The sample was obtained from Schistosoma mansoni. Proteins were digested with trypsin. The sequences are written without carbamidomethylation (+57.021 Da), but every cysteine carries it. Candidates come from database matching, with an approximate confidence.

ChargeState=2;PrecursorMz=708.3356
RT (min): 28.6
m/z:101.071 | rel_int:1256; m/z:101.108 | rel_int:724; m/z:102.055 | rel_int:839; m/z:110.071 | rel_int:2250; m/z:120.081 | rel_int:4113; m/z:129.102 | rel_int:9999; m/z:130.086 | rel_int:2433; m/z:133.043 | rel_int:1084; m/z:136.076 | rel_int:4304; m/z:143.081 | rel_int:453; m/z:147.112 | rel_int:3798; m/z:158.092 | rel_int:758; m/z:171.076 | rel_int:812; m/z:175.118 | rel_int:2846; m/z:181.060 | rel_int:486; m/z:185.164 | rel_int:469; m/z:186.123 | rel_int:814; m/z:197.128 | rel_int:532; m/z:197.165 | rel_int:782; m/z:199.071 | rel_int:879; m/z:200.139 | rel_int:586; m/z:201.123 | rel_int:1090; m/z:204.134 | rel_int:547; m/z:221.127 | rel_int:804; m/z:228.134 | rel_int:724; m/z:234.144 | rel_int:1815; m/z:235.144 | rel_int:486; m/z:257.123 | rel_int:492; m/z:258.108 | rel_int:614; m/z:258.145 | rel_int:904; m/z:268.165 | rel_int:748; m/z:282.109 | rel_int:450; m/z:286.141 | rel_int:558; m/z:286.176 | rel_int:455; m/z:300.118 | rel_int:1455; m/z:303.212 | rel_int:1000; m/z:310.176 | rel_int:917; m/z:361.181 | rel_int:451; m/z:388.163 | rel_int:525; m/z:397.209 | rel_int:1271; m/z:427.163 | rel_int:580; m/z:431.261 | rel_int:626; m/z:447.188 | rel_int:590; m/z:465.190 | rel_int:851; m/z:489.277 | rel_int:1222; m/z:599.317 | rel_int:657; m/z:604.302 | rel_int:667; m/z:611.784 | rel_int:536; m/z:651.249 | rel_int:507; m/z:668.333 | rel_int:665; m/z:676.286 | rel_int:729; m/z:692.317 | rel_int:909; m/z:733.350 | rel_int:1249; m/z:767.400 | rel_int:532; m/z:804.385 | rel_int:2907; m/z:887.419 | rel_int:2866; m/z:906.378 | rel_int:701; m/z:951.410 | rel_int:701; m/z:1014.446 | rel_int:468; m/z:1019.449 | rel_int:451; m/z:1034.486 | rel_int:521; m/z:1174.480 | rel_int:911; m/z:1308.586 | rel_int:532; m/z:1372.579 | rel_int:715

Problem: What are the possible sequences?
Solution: {"KICTDCQIYSK": "99%"}

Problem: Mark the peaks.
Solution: 101.071 [Imm-Q], 101.108 [a1], 129.102 [y1-18], 130.086 [y1-17], 133.043 [Imm-C(cam)], 136.076 [Imm-Y], 147.112 [y1], 234.144 [y2], 397.209 [y3], 906.378 [b7], 1014.446 [y8], 1019.449 [b8], 1174.480 [y9]
Apparently also in the isolation window: ESTFM(ox)AEDADRK, charge 2, m/z 708.31; its peaks: 303.212 [y2], 489.277 [y4], 604.302 [y5], 733.350 [y6], 804.385 [y7]